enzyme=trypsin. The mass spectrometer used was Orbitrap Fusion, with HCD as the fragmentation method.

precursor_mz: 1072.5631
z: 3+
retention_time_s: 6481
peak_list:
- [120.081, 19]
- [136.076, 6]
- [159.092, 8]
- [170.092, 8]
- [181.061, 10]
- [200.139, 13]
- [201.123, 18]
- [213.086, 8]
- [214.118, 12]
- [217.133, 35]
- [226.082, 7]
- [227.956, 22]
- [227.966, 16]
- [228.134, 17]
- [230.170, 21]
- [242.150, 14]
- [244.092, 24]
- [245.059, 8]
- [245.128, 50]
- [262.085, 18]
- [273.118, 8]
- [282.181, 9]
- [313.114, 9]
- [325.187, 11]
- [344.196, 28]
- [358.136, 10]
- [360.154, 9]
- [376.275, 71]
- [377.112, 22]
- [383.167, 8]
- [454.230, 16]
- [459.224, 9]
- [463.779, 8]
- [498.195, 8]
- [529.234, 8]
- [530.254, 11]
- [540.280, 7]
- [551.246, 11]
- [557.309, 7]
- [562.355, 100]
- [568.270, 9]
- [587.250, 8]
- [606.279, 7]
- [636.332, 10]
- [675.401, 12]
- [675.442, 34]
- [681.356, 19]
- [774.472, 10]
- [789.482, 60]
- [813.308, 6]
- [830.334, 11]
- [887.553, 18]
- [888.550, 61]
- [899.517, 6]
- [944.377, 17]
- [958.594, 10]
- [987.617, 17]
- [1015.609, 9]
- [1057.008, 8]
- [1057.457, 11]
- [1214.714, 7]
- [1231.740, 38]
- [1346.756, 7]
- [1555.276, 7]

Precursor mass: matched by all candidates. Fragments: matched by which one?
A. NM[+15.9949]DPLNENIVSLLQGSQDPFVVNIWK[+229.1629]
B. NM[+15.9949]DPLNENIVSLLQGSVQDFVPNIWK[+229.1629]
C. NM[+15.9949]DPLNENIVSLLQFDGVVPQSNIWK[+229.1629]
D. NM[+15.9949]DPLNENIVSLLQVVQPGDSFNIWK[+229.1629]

Option A.

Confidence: 0.99
Fragment ions:
* 120.081 = Imm-F
* 159.092 = Imm-W
* 200.139 = internal-LN-CO
* 201.123 = internal-SL
* 213.086 = internal-DP
* 214.118 = internal-VN
* 217.133 = internal-PF-CO
* 226.082 = internal-NE-H2O
* 228.134 = internal-LN
* 230.170 = whole tag
* 242.150 = internal-LQ
* 244.092 = internal-NE
* 245.059 = b2-NH3
* 245.128 = internal-PF
* 262.085 = b2
* 273.118 = internal-QGS
* 313.114 = b3-CH4SO
* 325.187 = internal-PLN
* 344.196 = internal-PFV
* 358.136 = internal-NEN
* 360.154 = internal-DPF
* 376.275 = y1
* 377.112 = b3
* 454.230 = internal-PLNE
* 459.224 = internal-DPFV
* 557.309 = internal-PFVVN
* 562.355 = y2
* 568.270 = internal-PLNEN
* 587.250 = b5
* 675.442 = y3
* 681.356 = internal-PLNENI
* 789.482 = y4
* 813.308 = b7-NH3
* 830.334 = b7
* 888.550 = y5
* 944.377 = b8
* 987.617 = y6
* 1057.457 = b9
* 1214.714 = y8-NH3
* 1231.740 = y8
* 1346.756 = y9